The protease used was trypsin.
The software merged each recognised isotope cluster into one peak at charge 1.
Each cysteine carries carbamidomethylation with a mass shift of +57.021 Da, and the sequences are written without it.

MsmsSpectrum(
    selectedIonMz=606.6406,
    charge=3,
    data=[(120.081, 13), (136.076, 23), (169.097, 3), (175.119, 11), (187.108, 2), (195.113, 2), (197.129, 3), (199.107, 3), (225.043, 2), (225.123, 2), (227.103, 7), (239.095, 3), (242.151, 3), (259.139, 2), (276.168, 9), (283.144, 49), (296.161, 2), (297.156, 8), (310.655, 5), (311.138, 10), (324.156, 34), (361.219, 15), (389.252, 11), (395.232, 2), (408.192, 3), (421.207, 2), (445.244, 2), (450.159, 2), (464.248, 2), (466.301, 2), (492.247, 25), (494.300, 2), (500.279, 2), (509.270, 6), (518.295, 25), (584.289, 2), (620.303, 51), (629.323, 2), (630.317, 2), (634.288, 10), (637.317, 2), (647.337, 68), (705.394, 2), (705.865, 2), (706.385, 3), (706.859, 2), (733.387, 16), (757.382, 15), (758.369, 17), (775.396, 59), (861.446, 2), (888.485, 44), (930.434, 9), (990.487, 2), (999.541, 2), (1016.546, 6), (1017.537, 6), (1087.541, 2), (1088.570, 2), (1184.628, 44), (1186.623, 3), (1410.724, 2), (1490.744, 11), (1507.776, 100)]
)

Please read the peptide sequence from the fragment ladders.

Neutral mass 1816.900 Da (precursor m/z 606.6406, 3+).

y series, C-terminal residue first, counted from water plus a proton (19.018):
y1 175.119: +156.101 = R
y2 276.168: +101.049 = T
y3 389.252: +113.084 = L/I
y4 518.295: +129.043 = E
y5 647.337: +129.042 = E
y6 775.396: +128.059 = Q
y7 888.485: +113.089 = L/I
y8 1016.546: +128.061 = Q
y10 1184.628: +168.082 = a gap consistent with A + P
y12 1410.724: +226.096 = a gap consistent with E + P
y13 1507.776: +97.052 = P
Gap between the last y ion and the whole peptide (MH+): 310.13 = a gap consistent with F + Y

b-ion ladder, read starting at the N-terminus, from a single proton (1.007):
b2 311.138: +310.131 = a gap consistent with F + Y
b3 408.192: +97.054 = P
b5 634.288: +226.096 = a gap consistent with E + P
b? 930.434: +296.146 = an open gap

These steps get as far as [310.131 Da]P[226.096 Da][168.082 Da]QLQEELTR, leaving the gaps open. L = Leu or Ile.

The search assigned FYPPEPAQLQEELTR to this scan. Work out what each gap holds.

FY weighs 310.132, for the gap of 310.131.
PE weighs 226.095, for the gap of 226.096.
PA weighs 168.090, for the gap of 168.082.
The whole peptide comes to 1816.900 Da, against 1816.900 measured.

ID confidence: confident
Fragment matches: 120.08: immonium F; 136.08: immonium Y; 169.10: internal-PA; 175.12: y1; 195.11: internal-PP; 199.11: internal-PE-CO; 227.10: internal-PE; 242.15: internal-QL; 259.14: y2-NH3; 276.17: y2; 283.14: a2; 297.16: internal-PAQ; 311.14: b2; 324.16: internal-PPE; 389.25: y3; 408.19: b3; 421.21: internal-PPEP; 492.25: internal-PPEPA; 500.28: y4-H2O; 518.30: y4; 620.30: internal-PPEPAQ; 629.32: y5-H2O; 630.32: y5-NH3; 634.29: b5; 647.34: y5; 705.87: y12++; 757.38: y6-H2O; 758.37: y6-NH3; 775.40: y6; 888.49: y7; 930.43: b8; 1016.55: y8; 1184.63: y10; 1410.72: y12; 1490.74: y13-NH3; 1507.78: y13